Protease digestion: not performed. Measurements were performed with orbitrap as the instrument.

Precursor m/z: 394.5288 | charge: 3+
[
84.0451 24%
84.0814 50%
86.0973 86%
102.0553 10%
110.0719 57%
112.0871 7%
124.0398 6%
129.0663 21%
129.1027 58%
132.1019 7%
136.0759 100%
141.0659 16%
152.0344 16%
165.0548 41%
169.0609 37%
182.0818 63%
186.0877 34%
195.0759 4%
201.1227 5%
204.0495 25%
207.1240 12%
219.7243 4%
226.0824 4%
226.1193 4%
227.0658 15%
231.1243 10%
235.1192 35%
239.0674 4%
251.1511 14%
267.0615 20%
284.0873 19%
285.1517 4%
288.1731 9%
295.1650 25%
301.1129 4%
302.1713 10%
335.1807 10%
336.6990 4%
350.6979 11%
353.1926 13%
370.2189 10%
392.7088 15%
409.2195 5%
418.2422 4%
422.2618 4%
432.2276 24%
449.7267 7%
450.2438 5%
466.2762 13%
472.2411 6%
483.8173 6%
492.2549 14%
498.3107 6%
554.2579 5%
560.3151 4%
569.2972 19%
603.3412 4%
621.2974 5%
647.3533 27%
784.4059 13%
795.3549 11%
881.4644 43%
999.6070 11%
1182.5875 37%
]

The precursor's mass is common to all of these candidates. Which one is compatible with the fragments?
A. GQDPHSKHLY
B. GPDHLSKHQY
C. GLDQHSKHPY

Choice A, GQDPHSKHLY.

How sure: 99%
Fragment matches: imm Y at 136.0759; imm L/I at 86.0973; y1 at 182.0818; imm H at 110.0719; imm K-NH3 at 84.0814; y7 at 881.4644; b2-NH3 at 169.0609; internal PH at 235.1192; b2 at 186.0877; y5 at 647.3533; y2 at 295.1650; y3 at 432.2276; imm Q-NH3 at 84.0451; b3-NH3 at 284.0873; y6^2+ at 392.7088; internal HL at 251.1511; internal HSK at 353.1926; internal SKHL at 466.2762; y6 at 784.4059; internal PH-CO at 207.1240; internal HSK-H2O at 335.1807; y9-NH3^2+ at 554.2579; internal PHSK at 450.2438; b3 at 301.1129; y4 at 560.3151